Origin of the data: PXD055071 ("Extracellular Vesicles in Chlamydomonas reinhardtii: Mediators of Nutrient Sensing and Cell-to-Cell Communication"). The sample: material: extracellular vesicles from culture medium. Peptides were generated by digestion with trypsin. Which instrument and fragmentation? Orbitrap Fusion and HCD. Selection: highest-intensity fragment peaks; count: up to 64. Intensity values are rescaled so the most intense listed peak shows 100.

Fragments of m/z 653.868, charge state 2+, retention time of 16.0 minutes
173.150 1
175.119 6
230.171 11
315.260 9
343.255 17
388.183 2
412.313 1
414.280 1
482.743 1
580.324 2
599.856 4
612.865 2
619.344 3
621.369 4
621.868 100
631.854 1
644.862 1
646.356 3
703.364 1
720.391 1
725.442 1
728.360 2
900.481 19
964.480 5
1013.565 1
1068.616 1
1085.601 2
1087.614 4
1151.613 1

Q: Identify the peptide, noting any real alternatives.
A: [TMT6plex]-LPM[Oxidation]TTITER, confident

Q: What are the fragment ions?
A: 175.119 (y(1)) | 230.171 (tag ion) | 315.260 (a(1)) | 343.255 (b(1)) | 388.183 (y(3)-NH3) | 412.313 (a(2)) | 482.743 (y(8)++) | 619.344 (y(5)) | 621.868 (parent-CH4SO++) | 644.862 (parent-H2O++) | 703.364 (y(6)-NH3) | 720.391 (y(6)) | 725.442 (b(5)-CH4SO) | 900.481 (y(8)-CH4SO) | 964.480 (y(8)) | 1068.616 (b(8)-CH4SO)

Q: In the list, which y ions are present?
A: y1, y5, y6 and y8.

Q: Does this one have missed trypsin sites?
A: No missed cleavages.

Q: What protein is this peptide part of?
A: 1,3-beta-glucan synthase (CHLRE_13g574900v5, A0A2K3CZX6), residues 1116 to 1124.

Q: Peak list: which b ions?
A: b1.